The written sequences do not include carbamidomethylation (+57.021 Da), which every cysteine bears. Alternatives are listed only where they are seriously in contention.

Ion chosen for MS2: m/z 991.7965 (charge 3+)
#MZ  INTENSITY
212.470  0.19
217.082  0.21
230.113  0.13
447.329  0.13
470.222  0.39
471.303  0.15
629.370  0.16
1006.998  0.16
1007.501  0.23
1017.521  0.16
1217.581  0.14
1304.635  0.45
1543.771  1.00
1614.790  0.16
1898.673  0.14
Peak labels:
mz,ion
471.303,y4
629.370,y6 +SA
1017.521,y10
1304.635,y13 +SAE
1543.771,y16 +PAA
1614.790,y17 +A
1006.998,y21^2+
217.082,b2 +SE
230.113,TQ internal
470.222,PTAEA internal
1007.501,y21^2+ 13C
Best hit: SETQNDQSAPTAEAPAASAESATESAPARK, probable, 90%
Modified residues: none; Elemental formula: C119H193N37O52; Calculated monoisotopic mass: 2972.3595 Da; Precursor mass error: +2.7 ppm; Bond coverage: 8 of 29; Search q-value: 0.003; Protein match: Transcription termination factor Rho (rho, A0A4Y4B8I8); Protein positions: 5-34; Observed mass: 2972.368 Da; Termini: one end was not made by the enzyme

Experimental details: The sample was prepared from Microbacterium sp. Sample details: strain: Viu2A. For digestion, trypsin was used. The instrument in this experiment was Q Exactive HF.